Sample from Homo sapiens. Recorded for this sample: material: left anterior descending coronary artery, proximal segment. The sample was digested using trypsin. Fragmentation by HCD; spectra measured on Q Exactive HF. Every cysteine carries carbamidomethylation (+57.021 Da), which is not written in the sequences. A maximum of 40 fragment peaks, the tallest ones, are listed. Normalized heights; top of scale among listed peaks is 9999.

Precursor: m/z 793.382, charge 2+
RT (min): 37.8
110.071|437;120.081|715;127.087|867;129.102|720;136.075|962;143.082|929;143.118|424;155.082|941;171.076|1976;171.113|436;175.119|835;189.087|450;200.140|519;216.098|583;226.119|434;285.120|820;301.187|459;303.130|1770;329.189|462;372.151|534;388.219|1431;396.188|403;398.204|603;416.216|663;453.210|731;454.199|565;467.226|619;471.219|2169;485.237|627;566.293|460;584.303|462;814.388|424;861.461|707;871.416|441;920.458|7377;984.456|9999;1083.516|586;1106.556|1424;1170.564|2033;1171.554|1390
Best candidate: STGGISVP(+15.99)GPM(+15.99)GPSGPR (0.30); else STGGISVP(+15.99)GP(+15.99)MGPSGPR (0.20); else STGGISVP(+15.99)GPMGP(+15.99)SGPR (0.20); else STGGISVP(+15.99)GPMGPSGP(+15.99)R (0.05)
Neutral mass: 1584.749 Da
Peak identities for the first candidate: 127.087 internal GP-CO, 143.118 internal GI-CO, 155.082 internal GP, 171.076 b2-H2O, 171.113 internal GI, 175.119 y1, 189.087 b2, 216.098 internal TGG, 285.120 b4-H2O, 303.130 b4, 329.189 y3, 388.219 a5, 398.204 b5-H2O, 416.216 b5, 485.237 b6-H2O, 584.303 b7-H2O, 814.388 y8, 871.416 y9, 920.458 y10-CH4SO, 984.456 y10, 1083.516 y11, 1106.556 y12-CH4SO, 1170.564 b13